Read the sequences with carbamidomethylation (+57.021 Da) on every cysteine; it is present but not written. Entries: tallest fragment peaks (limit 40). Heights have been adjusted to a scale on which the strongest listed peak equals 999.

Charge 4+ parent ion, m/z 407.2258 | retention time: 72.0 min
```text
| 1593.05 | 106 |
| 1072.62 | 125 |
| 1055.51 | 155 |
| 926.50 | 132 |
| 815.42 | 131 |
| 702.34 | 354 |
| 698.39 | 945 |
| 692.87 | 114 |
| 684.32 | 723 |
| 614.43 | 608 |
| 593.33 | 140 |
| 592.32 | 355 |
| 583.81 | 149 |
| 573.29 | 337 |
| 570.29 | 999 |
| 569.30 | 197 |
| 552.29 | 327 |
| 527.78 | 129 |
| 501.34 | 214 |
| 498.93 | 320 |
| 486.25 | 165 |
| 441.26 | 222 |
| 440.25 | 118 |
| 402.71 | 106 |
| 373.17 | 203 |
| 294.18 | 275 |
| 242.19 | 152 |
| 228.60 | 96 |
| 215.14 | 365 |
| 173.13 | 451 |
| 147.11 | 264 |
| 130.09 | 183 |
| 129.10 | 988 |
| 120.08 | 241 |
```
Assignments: y1 +K (147.11); y2 +F (294.18); y4 +EF (570.29); y5 +K (698.39); y7 +DI (926.50); y9²⁺ +KE (592.32); b7 (815.42); y1-H2O (129.10); y1-NH3 (130.09); y4-H2O (552.29); y9-NH3²⁺ (583.81); a2 (215.14); int LK (242.19); int KED (373.17); int LKED (486.25); imm. F (120.08)
Top candidate: LESLKEDIKEFFK
ID confidence: high
Other candidates: -
Modified residues: none
Theoretical neutral mass: 1624.8712 Da
Cleavages seen: 7 of 12
Source protein: TBC1 domain family, member 19 (Tbc1d19, A6IJF4)
Residues: 43-55
Protein's organism: Rattus norvegicus
Precursor neutral mass: 1624.874 Da
Order not fixed by the main ion series: L1-L4, K5-E6, E10-F11

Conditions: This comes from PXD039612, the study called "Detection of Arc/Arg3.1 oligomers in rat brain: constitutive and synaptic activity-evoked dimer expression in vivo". The sample was prepared from Rattus norvegicus. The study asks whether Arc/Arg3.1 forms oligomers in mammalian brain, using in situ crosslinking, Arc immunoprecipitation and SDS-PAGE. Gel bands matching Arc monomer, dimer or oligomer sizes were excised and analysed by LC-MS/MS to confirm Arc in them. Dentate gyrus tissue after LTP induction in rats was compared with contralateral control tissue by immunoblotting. Digestion protease: trypsin. The peptide ions were fragmented by HCD; the mass spectrometer was Orbitrap Exploris 480.